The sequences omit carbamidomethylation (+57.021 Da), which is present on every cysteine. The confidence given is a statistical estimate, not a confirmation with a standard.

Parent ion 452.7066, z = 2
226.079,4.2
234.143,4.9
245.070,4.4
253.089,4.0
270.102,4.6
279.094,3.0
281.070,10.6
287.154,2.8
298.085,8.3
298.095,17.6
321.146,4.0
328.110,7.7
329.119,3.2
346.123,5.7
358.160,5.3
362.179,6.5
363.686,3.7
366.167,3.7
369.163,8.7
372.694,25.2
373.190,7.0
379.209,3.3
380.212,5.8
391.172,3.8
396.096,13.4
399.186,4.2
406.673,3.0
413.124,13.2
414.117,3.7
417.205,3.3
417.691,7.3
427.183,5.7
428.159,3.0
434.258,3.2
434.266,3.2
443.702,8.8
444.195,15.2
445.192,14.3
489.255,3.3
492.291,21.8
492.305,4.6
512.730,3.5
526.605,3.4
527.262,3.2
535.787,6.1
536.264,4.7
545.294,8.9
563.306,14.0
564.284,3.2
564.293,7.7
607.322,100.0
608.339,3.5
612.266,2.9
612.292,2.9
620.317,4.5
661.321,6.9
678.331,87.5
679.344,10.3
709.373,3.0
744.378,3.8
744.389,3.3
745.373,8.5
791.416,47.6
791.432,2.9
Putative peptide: CHDIFGR
Estimated confidence: 95%
Mods: only the fixed ones; Elemental formula: C38H57N13O11S; Calculated monoisotopic mass: 903.4021 Da; Explained intensity: 35%; Backbone bonds with an ion: 4 of 6; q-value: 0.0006; Observed mass: 903.399 Da
Fragment ions: a2 270.102, b2 298.095, y3-NH3 362.179, y6-H2O++ 363.686, y6++ 372.694, y3 379.209, b3 413.124, prec-H2O++ 443.702, prec-NH3++ 444.195, y4 492.291, y5 607.322, y6 744.378

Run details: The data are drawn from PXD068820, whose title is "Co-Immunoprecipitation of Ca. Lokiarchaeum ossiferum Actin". The sample originates from Candidatus Lokiarchaeum ossiferum. Recorded for this sample: material: formaldehyde-crosslinked cell lysate; treatment: anti-Lokiactin antibody pull-down; extract: immunoprecipitation, on-bead digest. The peptides result from digestion with trypsin. The instrument used was timsTOF HT.